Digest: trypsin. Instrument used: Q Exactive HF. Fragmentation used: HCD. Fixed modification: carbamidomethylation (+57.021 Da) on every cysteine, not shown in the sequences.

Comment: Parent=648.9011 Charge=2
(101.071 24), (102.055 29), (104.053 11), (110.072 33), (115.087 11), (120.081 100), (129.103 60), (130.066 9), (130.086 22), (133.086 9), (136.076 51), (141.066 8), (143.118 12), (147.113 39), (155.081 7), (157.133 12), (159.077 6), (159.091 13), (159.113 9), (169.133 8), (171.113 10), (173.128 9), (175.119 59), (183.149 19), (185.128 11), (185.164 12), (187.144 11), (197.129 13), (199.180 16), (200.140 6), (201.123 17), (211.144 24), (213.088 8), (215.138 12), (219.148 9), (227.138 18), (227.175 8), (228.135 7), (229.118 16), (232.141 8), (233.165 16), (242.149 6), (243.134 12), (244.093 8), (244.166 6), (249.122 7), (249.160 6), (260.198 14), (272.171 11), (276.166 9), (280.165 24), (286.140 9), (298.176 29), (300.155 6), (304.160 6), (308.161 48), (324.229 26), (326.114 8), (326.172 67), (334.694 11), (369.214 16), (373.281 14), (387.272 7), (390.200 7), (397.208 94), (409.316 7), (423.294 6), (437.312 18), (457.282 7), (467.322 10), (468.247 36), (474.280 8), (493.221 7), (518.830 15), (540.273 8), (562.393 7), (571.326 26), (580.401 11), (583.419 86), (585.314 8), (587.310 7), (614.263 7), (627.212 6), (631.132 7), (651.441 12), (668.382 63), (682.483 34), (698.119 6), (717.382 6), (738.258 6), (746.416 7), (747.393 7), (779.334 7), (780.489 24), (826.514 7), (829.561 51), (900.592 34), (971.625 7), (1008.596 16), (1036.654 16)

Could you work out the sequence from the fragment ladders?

A precursor at m/z 648.9011 with charge 2+ means a neutral mass of 1295.788 Da.

Reading from the C-terminal end, the y series starts at water plus a proton (19.018):
y1 147.113: +128.095 = K
y2 260.198: +113.085 = L/I
y3 373.281: +113.083 = L/I
y5 583.419: +210.138 = a gap consistent with L/I + P
y6 682.483: +99.064 = V
y7 829.561: +147.078 = F
y8 900.592: +71.031 = A
y9 971.625: +71.033 = A
From the last y ion up to MH+: 325.17 = residues not identified by this step

Series: b; read from: N-terminus; start: a proton (1.007):
b2 213.088: +212.081 = a gap consistent with D + P
b3 326.172: +113.084 = L/I
b4 397.208: +71.036 = A
b5 468.247: +71.039 = A

Result: {212.081}LAAFV{210.138}LLK, incomplete where a mass is shown. Leu and Ile weigh the same, so both are written L.

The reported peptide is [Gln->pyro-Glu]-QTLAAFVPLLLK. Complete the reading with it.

212.081: [Gln->pyro-Glu]-QT, 212.080 by calculation
210.138: PL, 210.137 by calculation
The whole peptide comes to 1295.785 Da, against 1295.788 measured.

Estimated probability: 0.99
Peak labels:
ion	m/z
y1	147.113
y2	260.198
y3	373.281
y5	583.419
y6	682.483
y7	829.561
y8	900.592
y9	971.625
b2	213.088
b3	326.172
b4	397.208
b5	468.247
y1-H2O	129.103
y1-NH3	130.086
b3-H2O	308.161
a3	298.176
a4	369.214
int(PLL)	324.229
int(PLLL)	437.312
int(FVPL)	457.282
Q immonium	101.071
F immonium	120.081